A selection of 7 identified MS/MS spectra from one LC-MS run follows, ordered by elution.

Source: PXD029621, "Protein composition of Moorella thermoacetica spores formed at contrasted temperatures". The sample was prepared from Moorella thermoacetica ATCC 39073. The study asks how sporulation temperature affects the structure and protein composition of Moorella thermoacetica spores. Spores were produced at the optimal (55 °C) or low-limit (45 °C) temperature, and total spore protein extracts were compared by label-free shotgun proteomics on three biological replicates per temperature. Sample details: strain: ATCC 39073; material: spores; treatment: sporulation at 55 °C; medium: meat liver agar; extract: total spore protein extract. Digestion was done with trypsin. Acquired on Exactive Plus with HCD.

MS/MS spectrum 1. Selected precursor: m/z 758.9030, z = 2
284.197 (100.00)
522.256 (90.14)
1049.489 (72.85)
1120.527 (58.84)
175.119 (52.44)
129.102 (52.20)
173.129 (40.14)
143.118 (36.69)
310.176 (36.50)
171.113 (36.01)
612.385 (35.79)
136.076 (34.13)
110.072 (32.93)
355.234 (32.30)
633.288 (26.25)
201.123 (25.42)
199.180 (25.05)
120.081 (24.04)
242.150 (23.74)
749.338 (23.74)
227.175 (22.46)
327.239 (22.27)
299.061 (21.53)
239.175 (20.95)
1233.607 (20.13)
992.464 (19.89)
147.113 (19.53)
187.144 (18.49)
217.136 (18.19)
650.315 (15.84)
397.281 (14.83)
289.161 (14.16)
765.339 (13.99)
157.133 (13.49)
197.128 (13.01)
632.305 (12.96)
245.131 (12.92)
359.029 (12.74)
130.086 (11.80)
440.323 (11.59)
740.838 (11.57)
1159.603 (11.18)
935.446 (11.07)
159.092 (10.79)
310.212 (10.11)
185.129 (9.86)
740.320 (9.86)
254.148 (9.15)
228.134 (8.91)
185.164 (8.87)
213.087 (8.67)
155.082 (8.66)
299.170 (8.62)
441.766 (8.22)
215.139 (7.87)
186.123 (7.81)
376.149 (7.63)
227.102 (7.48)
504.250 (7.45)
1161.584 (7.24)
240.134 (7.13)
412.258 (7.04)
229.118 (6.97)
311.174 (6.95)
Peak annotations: y1-H2O at 129.102, y1-NH3 at 130.086, imm. Y at 136.076, a2 at 143.118, y1 at 147.113, int LA-CO at 157.133, b2 at 171.113, int LA at 185.129, int II-CO at 199.180, int LD-CO at 201.123, int PD at 213.087, int II at 227.175, int GGL at 228.134, int LD at 229.118, int LAG at 242.150, b3 at 284.197, int LAGG at 299.170, y2 at 310.176, int ILAG at 355.234, int PDY at 376.149, b4 at 397.281, y4-H2O at 504.250, y4 at 522.256, y5-H2O at 632.305, y5-NH3 at 633.288, y5 at 650.315, y6 at 765.339, y8 at 935.446, y9 at 992.464, y10 at 1049.489, y11 at 1120.527, y12 at 1233.607
First choice: GIILAGGGLDQPDYK
Conf.: 0.99

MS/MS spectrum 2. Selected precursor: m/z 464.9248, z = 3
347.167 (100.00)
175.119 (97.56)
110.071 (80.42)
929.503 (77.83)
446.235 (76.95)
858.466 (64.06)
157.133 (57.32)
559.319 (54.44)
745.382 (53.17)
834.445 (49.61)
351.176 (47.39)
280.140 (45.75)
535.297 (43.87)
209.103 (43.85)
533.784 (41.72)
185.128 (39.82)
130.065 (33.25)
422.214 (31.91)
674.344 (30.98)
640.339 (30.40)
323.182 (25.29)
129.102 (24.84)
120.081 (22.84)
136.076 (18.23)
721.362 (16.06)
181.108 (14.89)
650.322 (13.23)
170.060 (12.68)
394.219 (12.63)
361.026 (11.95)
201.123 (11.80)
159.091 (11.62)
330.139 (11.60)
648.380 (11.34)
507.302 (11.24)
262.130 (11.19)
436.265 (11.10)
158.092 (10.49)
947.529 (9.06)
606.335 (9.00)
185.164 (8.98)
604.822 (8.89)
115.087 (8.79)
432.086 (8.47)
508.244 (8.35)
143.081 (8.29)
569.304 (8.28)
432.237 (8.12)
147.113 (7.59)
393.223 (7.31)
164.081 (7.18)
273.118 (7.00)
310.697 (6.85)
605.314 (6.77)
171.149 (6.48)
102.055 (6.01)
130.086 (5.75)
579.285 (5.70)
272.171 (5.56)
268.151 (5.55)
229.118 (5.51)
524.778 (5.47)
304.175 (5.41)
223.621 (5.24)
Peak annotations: imm. H at 110.071, int AA-CO at 115.087, int AA at 143.081, a2 at 157.133, y1-NH3 at 158.092, y1 at 175.119, int AH-CO at 181.108, b2 at 185.128, int DL-CO at 201.123, int AH at 209.103, y4^2 at 223.621, int DL at 229.118, b6^2 at 268.151, y2-NH3 at 273.118, int AAH at 280.140, y3-NH3 at 330.139, y3 at 347.167, int AAAH at 351.176, int AHAL at 393.223, y4 at 446.235, a6 at 507.302, y10-H2O^2 at 524.778, y10^2 at 533.784, b6 at 535.297, y5 at 559.319, y11^2 at 569.304, y12^2 at 604.822, y13^2 at 640.339, b7 at 648.380, y6 at 674.344, y7 at 745.382, b9 at 834.445, y8 at 858.466, y9 at 929.503, b10 at 947.529
First choice: IAAAHALADLVGDR
Conf.: 0.99

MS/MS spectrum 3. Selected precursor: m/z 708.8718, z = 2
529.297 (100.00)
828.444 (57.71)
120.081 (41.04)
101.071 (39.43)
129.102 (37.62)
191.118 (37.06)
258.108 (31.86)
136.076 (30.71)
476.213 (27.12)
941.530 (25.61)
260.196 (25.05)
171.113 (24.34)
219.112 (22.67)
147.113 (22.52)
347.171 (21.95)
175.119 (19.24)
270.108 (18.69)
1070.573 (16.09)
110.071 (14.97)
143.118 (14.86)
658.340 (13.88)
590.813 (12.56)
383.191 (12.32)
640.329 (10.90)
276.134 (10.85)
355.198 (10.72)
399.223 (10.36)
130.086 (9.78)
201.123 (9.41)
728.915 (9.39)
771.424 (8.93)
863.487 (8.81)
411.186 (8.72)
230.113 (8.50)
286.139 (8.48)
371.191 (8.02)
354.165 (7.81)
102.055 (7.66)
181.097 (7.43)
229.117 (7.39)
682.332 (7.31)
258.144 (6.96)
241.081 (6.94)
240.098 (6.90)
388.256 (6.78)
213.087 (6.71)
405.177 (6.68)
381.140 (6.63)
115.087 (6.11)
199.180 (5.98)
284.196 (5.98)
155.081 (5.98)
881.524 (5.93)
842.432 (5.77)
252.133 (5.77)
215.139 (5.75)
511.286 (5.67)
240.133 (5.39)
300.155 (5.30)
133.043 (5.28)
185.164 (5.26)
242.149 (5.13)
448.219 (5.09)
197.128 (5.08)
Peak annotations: imm. Q at 101.071, imm. E at 102.055, imm. F at 120.081, y1-H2O at 129.102, y1-NH3 at 130.086, int IG-CO at 143.118, y1 at 147.113, int PG at 155.081, int IG at 171.113, a2 at 191.118, int DI-CO at 201.123, b2 at 219.112, int DI at 229.117, int QE-CO at 230.113, int QE-H2O at 240.098, int QE at 258.108, y2 at 260.196, int PGD at 270.108, int FQ at 276.134, int IGL at 284.196, int GDI at 286.139, int EIG at 300.155, b3 at 347.171, int QEI at 371.191, int PGDI at 383.191, int FQE at 405.177, a4 at 448.219, b4 at 476.213, y5-H2O at 511.286, y5 at 529.297, y11-H2O^2 at 590.813, y6-H2O at 640.329, y6 at 658.340, y7 at 771.424, y8 at 828.444, y9 at 941.530, y10 at 1070.573
First choice: AFQEIGLEPGDIK
Conf.: 0.99

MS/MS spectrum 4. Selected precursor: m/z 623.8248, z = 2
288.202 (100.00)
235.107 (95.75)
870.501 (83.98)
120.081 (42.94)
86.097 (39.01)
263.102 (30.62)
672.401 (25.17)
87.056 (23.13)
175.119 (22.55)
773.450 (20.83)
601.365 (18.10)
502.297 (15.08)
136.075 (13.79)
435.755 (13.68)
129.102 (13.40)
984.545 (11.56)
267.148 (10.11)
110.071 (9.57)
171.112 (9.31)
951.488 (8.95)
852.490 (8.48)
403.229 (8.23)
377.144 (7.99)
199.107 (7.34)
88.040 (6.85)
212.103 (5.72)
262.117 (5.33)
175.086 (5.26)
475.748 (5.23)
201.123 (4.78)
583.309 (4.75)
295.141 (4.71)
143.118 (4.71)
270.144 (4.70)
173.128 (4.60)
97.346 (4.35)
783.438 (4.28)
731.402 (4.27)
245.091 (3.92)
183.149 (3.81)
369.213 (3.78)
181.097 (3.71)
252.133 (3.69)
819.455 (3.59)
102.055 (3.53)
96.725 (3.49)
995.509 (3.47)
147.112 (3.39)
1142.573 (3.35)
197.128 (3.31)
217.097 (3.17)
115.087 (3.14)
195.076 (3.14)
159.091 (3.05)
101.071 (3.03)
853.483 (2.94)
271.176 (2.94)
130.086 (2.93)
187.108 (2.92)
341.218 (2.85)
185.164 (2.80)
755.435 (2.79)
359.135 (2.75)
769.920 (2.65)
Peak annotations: imm. L/I at 86.097, imm. N at 87.056, a1 at 88.040, imm. F at 120.081, int AV-CO at 143.118, int AV at 171.112, y1 at 175.119, int PT-H2O at 181.097, int PT at 199.107, int NP at 212.103, a2 at 235.107, b2-H2O at 245.091, int PTA-H2O at 252.133, int FN at 262.117, b2 at 263.102, int PTA at 270.144, y2-NH3 at 271.176, y2 at 288.202, b3-H2O at 359.135, int PTAV at 369.213, b3 at 377.144, y3 at 403.229, y8^2 at 435.755, y4 at 502.297, int PTAVVD at 583.309, y5 at 601.365, y6 at 672.401, y7-H2O at 755.435, y7 at 773.450, y8-H2O at 852.490, y8-NH3 at 853.483, y8 at 870.501, y9 at 984.545
First choice: DFNPTAVVDIR
Conf.: 0.99

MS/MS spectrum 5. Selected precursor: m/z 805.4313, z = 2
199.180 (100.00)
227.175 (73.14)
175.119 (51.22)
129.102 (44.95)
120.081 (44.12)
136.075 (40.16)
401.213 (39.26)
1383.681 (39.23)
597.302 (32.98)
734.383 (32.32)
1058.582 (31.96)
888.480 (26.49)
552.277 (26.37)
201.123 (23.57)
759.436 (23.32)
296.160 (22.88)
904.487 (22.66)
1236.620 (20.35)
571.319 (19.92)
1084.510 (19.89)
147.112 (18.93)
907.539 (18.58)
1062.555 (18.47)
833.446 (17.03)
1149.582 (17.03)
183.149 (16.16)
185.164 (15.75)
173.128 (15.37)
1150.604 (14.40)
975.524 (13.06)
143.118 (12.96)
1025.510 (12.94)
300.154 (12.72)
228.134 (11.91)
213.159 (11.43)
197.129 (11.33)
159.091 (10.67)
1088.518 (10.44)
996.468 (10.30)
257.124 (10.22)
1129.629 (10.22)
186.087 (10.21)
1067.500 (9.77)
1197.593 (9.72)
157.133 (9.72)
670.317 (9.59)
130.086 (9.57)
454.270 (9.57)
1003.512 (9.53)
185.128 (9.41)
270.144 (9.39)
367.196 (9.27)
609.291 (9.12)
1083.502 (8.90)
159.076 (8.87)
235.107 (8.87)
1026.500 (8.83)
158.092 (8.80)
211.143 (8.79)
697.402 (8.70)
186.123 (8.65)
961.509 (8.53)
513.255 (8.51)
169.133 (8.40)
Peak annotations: imm. F at 120.081, imm. Y at 136.075, y1-NH3 at 158.092, int SA at 159.076, y1 at 175.119, int IP-CO at 183.149, a2 at 199.180, int IP at 211.143, b2 at 227.175, int FS at 235.107, y3 at 401.213, y5 at 571.319, y6 at 734.383, y7 at 833.446, y8 at 904.487, y9 at 975.524, y10 at 1062.555, y11 at 1149.582, y12 at 1236.620, y13 at 1383.681
First choice: LIFSSSAAVYGIPER
Conf.: 0.99

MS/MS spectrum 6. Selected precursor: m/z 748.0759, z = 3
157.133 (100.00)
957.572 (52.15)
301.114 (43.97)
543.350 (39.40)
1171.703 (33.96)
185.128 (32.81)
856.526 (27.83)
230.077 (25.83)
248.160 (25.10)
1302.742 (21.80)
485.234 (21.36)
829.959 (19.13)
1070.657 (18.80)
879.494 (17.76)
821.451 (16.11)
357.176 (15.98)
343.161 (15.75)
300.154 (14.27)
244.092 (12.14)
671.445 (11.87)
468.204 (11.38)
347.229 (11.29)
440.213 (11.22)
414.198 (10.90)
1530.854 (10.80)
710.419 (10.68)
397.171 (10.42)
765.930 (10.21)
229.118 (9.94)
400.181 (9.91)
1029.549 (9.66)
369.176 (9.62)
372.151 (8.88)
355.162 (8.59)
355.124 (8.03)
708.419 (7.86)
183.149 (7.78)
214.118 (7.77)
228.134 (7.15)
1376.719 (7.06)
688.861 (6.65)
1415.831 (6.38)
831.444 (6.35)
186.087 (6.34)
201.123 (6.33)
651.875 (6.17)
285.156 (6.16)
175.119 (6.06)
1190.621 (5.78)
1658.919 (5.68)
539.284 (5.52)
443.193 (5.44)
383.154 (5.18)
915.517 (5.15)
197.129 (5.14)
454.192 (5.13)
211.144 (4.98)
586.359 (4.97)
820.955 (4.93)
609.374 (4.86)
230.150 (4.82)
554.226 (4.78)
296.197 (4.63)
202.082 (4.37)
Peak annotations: a2 at 157.133, b2 at 185.128, int NA at 186.087, int PV at 197.129, int VT at 201.123, int DN-CO at 202.082, int VQ at 228.134, int ID at 229.118, int DN at 230.077, y2-H2O at 230.150, int QD at 244.092, y2 at 248.160, int NAV at 285.156, int PVV at 296.197, b3 at 300.154, int DNA at 301.114, int IDN at 343.161, y3 at 347.229, int QDL at 357.176, b4-NH3 at 397.171, int DNAV at 400.181, b4 at 414.198, b5-NH3 at 468.204, b5 at 485.234, y5 at 543.350, y11^2 at 586.359, y12^2 at 651.875, y6 at 671.445, y13^2 at 708.419, y14^2 at 765.930, y15-H2O^2 at 820.955, y15-NH3^2 at 821.451, y15^2 at 829.959, y8 at 856.526, y16^2 at 879.494, y9 at 957.572, y19^2 at 1029.549, y10 at 1070.657, y11 at 1171.703, y12 at 1302.742, y13 at 1415.831, y14 at 1530.854, y15 at 1658.919
First choice: AIDNAVQDLMTITGQKPVVTK
Conf.: 0.99

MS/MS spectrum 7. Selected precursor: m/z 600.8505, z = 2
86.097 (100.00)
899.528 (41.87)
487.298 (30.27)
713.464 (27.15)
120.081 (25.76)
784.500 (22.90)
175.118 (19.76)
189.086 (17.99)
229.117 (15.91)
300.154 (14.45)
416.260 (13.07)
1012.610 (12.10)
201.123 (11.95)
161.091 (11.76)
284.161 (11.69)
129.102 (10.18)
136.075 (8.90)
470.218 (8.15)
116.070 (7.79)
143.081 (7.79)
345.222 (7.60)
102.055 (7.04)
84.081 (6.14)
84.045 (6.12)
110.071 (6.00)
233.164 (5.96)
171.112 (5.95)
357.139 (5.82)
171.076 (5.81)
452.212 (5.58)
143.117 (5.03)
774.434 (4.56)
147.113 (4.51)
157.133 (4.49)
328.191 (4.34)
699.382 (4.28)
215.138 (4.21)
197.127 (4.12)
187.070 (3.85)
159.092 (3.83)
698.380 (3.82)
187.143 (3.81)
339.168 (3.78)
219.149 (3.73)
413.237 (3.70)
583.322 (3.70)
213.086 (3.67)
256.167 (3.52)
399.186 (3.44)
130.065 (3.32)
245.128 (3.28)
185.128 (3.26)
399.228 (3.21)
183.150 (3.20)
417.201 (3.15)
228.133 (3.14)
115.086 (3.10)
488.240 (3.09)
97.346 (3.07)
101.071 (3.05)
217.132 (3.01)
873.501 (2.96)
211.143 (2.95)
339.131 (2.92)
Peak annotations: imm. L/I at 86.097, int AA-CO at 115.086, int AA at 143.081, int GL-CO at 143.117, int AL-CO at 157.133, a2 at 161.091, b2-H2O at 171.076, int GL at 171.112, y1 at 175.118, int AL at 185.128, int DA at 187.070, int TI-CO at 187.143, b2 at 189.086, int TI-H2O at 197.127, int ID-CO at 201.123, int TI at 215.138, int ID at 229.117, int IAA at 256.167, b3-H2O at 284.161, int IDA at 300.154, y3 at 345.222, b4-H2O at 399.186, int IDAL at 413.237, y4 at 416.260, b5-H2O at 470.218, y5 at 487.298, y7 at 713.464, y8 at 784.500, y9 at 899.528, y10 at 1012.610
First choice: STIDALIAAGLR
Conf.: 0.99